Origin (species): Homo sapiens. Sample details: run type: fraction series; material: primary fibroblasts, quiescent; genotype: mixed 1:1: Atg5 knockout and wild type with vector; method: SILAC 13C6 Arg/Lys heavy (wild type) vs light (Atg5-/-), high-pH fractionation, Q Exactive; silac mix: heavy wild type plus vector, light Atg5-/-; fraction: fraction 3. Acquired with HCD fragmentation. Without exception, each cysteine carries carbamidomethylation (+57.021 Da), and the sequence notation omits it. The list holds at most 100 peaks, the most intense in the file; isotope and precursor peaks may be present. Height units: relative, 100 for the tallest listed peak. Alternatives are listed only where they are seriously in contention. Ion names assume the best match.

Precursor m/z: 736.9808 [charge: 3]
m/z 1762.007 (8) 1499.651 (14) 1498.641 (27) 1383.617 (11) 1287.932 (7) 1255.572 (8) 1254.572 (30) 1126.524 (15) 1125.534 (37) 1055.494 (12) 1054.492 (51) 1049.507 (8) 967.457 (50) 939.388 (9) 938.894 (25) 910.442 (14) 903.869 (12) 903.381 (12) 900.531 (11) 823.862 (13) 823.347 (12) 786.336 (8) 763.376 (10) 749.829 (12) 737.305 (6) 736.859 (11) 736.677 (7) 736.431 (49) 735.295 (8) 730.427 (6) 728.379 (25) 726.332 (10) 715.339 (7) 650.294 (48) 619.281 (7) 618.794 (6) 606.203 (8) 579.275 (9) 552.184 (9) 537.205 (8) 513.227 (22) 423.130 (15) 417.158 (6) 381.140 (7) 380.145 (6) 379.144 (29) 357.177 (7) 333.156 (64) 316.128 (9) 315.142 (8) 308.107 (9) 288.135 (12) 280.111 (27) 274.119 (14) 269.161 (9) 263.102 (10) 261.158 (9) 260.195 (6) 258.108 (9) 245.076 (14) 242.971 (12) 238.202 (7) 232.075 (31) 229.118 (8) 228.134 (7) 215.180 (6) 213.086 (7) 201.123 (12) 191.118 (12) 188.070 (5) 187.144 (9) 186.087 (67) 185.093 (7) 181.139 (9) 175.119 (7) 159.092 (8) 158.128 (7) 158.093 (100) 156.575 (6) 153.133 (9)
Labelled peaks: 158.09 [a(2)]; 186.09 [b(2)]; 232.08 [internal AC]; 245.08 [internal DE]; 261.16 [internal FI]; 263.10 [internal FD]; 269.16 [y(2)]; 280.11 [internal CF-CO]; 308.11 [internal CF]; 315.14 [b(3)-H2O]; 316.13 [b(3)-NH3]; 333.16 [b(3)]; 379.14 [internal FAC]; 380.15 [internal FAC 13C]; 423.13 [internal CFD]; 513.23 [y(4)]; 618.79 [y(11)-H2O²⁺]; 650.29 [y(5)]; 749.83 [y(13)²⁺]; 763.38 [y(6)]; 903.38 [y(15)²⁺]; 910.44 [y(7)]; 938.89 [y(16)²⁺]; 939.39 [y(16)²⁺ 13C]; 967.46 [y(8)]; 1054.49 [y(9)]; 1055.49 [y(9) 13C]; 1125.53 [y(10)]; 1254.57 [y(11)]; 1255.57 [y(11) 13C]; 1383.62 [y(12)]; 1498.64 [y(13)]; 1499.65 [y(13) 13C]
Top candidate: NAFACFDEEASGFIHEDHL (confidence 0.99)
Modifications: only the fixed ones
Elemental formula: C97H133N25O33S
Theoretical neutral mass: 2207.9218 Da
Precursor mass error: -0.6 ppm
Matched intensity: 64%
Species: Homo sapiens
Observed mass: 2207.921 Da
Residues the ladder does not order: N1-A2, C5-F6, E16-D17, H18-L19